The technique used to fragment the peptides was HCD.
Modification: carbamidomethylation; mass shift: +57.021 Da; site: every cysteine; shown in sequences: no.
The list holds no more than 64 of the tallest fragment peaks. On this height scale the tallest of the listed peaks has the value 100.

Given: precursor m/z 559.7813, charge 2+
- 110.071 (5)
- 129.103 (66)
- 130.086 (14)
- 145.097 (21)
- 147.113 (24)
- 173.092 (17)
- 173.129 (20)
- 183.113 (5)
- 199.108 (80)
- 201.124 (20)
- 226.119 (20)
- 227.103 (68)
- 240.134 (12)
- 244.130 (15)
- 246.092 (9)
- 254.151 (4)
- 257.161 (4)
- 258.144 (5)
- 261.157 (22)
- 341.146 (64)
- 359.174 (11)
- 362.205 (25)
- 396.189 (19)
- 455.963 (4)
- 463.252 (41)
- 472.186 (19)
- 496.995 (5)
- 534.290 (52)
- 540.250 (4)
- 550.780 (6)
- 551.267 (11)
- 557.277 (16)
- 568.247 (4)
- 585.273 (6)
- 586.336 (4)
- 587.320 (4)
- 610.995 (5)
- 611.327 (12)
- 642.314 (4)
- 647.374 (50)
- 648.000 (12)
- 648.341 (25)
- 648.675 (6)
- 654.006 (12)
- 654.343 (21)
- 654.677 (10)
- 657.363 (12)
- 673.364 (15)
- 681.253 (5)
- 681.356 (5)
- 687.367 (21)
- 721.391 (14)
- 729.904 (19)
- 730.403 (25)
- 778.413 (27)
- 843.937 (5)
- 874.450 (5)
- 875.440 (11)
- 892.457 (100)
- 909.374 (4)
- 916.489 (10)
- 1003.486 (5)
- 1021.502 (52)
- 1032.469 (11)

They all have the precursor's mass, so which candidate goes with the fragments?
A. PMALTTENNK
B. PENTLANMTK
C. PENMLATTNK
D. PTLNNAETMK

The peptide is PENMLATTNK (C). Looking at matched b and y ions, we get 3 for A, 6 for B, 13 for C and 3 for D.

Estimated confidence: very strong
Fragment annotation: 892.46 [y8], 199.11 [a2], 227.10 [b2], 129.10 [y1-H2O], 341.15 [b3], 534.29 [y5], 1021.50 [y9], 647.37 [y6], 463.25 [y4], 778.41 [y7], 362.21 [y3], 147.11 [y1], 261.16 [y2], 145.10 [internal AT-CO], 472.19 [b4], 173.09 [internal AT], 557.28 [a5], 244.13 [y2-NH3], 130.09 [y1-NH3], 551.27 [parent-NH3 2+], 875.44 [y8-NH3], 359.17 [internal NML], 246.09 [internal NM], 585.27 [b5], 550.78 [parent-H2O 2+], 1003.49 [y9-H2O], 874.45 [y8-H2O], 568.25 [b5-NH3]